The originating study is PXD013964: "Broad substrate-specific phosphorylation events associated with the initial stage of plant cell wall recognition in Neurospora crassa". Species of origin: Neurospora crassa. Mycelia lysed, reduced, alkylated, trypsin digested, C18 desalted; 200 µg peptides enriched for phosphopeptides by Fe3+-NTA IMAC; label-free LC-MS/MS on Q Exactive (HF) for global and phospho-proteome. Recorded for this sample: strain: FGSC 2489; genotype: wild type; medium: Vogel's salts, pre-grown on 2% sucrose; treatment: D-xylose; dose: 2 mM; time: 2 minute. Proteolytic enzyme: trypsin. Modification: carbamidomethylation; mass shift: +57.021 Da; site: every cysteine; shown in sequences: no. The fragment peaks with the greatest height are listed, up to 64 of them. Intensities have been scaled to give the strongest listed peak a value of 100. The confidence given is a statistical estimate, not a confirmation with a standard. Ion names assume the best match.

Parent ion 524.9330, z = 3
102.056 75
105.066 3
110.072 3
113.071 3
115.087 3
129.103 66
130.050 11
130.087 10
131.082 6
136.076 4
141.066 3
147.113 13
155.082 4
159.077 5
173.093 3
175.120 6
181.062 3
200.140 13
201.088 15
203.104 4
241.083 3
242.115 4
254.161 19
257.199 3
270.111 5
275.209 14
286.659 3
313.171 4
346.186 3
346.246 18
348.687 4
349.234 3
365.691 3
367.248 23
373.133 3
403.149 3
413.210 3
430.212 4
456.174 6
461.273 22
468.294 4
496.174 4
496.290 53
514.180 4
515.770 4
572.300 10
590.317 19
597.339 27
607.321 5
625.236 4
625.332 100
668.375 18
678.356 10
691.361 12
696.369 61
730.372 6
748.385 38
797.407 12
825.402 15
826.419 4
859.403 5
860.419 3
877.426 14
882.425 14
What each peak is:
y1 +K: 147.113
y2 +K: 275.209
y3 +A: 346.246
y4 +D: 461.273
y5 +E: 590.317
y6 +T: 691.361
y6²⁺: 346.186
y7 +G: 748.385
y8 +E: 877.426
b2 +RP: 254.161
b3 +L: 367.248
b4 +E: 496.290
b5 +E: 625.332
b5²⁺: 313.171
b6 +A: 696.369
b6²⁺: 348.687
b7 +E: 825.402
b7²⁺: 413.210
b8 +G: 882.425
y1-H2O: 129.103
y1-NH3: 130.087
y2-H2O: 257.199
y5-H2O: 572.300
y5-H2O²⁺: 286.659
y7-H2O: 730.372
y7-H2O²⁺: 365.691
y8-H2O²⁺: 430.212
b3-H2O: 349.234
b3-H2O²⁺: 175.120
b5-H2O: 607.321
b6-H2O: 678.356
a4: 468.294
a5: 597.339
a6: 668.375
GT-CO internal: 131.082
GT-H2O internal: 141.066
GT internal: 159.077
EA-CO internal: 173.093
AK internal: 200.140
EA internal: 201.088
GTED internal: 403.149
immonium E: 102.056
Top candidate: RPLEEAEGTEDAKK (99%)
Mods: none
Cleavages seen: 12 of 13
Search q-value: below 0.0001
Precursor neutral mass: 1571.777 Da
Order taken from the database: R1-P2